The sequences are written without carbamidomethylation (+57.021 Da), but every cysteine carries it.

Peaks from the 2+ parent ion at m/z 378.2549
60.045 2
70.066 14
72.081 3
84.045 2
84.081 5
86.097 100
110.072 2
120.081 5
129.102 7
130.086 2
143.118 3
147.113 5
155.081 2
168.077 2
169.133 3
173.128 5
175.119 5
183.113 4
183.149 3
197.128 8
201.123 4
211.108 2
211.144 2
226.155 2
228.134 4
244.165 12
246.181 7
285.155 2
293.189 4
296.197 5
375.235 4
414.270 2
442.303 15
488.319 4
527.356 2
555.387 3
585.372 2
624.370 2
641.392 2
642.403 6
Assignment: LSIPVVK (highly likely, 90%)
Mods: none
Chemical formula: C36H66N8O9
Theoretical neutral mass: 754.4953 Da
Share of listed intensity explained: 74%
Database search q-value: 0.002
Precursor neutral mass: 754.495 Da
Stretches of unproven order: L1-S2, P4-V5
What each peak is: {"S immonium": 60.045, "P immonium": 70.066, "V immonium": 72.081, "K-NH3 immonium": 84.081, "L/I immonium": 86.097, "y1-H2O": 129.102, "y1-NH3": 130.086, "y1": 147.113, "internal PV-CO": 169.133, "a2": 173.128, "b2-H2O": 183.113, "internal IP-CO": 183.149, "internal PV": 197.128, "b2": 201.123, "internal IP": 211.144, "y2": 246.181, "b3-H2O": 296.197, "y4": 442.303, "y5": 555.387}

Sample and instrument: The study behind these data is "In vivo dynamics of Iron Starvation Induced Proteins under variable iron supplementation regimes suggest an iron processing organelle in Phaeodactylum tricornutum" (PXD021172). Species of origin: Phaeodactylum tricornutum. Protein cleavage by trypsin. Acquired on Q Exactive Plus.